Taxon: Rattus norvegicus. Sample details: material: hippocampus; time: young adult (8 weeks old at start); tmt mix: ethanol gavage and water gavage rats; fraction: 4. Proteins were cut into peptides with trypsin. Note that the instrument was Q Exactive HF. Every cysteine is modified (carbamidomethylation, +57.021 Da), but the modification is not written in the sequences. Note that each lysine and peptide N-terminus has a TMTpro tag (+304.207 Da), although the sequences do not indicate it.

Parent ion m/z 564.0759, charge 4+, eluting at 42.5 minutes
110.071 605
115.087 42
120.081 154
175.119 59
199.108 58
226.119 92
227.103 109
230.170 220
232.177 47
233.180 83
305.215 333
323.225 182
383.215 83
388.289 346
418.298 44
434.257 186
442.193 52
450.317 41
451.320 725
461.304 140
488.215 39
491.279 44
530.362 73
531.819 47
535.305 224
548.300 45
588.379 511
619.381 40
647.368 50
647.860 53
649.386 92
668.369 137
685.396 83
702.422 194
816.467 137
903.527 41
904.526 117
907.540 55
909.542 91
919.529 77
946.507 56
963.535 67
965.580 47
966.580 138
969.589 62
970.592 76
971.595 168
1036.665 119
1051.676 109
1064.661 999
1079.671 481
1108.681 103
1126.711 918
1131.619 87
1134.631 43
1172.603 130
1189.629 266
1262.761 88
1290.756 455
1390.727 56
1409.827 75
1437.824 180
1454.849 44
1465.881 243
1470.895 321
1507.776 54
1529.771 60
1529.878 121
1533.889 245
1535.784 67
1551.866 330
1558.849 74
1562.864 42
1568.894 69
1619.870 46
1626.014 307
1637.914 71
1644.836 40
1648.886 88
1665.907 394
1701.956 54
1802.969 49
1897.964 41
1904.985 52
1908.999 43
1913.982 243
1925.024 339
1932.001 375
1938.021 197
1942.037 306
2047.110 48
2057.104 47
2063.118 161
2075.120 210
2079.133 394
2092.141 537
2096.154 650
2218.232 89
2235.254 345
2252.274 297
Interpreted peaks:
y1 451.320
y2 588.379
y3 702.422
y4 816.467
y5 963.535
y7 1189.629
b1 434.257
b2 535.305
b4 1064.661
b6 1290.756
b7 1437.824
b8 1551.866
b9 1665.907
b10 1802.969
y3-17 685.396
y5-17 946.507
y7-17 1172.603
y9-17 1701.956
b9-17 1648.886
a4 1036.665
a6 1262.761
a7 1409.827
a9 1637.914
internal-PEFN 488.215
internal-PKPEF 903.527
immonium H 110.071
immonium F 120.081
intact tag 305.215
Proposed peptide: ETPKPEFNNHK - firm, 99%
Chemical formula: C83[13C]21H164N20[15N]6O28
Theoretical neutral mass: 2252.2735 Da
Error: +0.4 ppm
Matched intensity: 38%
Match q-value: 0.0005
Protein: Ryanodine receptor 2 (Ryr2, B0LPN4)
Organism: Rattus norvegicus
Neutral mass: 2252.274 Da